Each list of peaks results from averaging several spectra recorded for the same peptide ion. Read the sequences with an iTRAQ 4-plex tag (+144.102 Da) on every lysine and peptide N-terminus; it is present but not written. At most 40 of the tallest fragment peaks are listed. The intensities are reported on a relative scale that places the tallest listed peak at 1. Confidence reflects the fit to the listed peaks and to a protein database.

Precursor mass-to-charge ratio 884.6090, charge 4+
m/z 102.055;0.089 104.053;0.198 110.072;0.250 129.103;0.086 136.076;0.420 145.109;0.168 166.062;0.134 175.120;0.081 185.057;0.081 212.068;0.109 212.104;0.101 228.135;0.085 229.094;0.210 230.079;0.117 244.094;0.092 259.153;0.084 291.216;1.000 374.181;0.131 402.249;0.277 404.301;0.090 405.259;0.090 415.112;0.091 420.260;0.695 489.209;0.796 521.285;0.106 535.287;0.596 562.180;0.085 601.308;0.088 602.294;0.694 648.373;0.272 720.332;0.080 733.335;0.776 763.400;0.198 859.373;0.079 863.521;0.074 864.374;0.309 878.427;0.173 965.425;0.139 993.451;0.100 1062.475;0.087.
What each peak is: 291.22 -> y1+ | 420.26 -> y2+ | 535.29 -> y3+ | 648.37 -> y4+ | 763.40 -> y5+ | 878.43 -> y6+ | 993.45 -> y7+ | 259.15 -> b1+ | 374.18 -> b2+ | 489.21 -> b3+ | 602.29 -> b4+ | 733.34 -> b5+ | 864.37 -> b6+ | 965.43 -> b7+ | 1062.48 -> b8+ | 402.25 -> y2-H2O+ | 212.10 -> internal PN | 229.09 -> internal NN | 102.06 -> imm E | 104.05 -> imm M | 110.07 -> imm H | 145.11 -> tag ion
Suggested sequence: NDDIMMTPNNNHNNNTEDFS(+79.97)DDDLDEK (55%); or NDDIMMTPNNNHNNNT(+79.97)EDFSDDDLDEK (35%); or NDDIMMT(+79.97)PNNNHNNNTEDFSDDDLDEK (5%)

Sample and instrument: The specimen is from Plasmodium falciparum. Precursors were fragmented using HCD.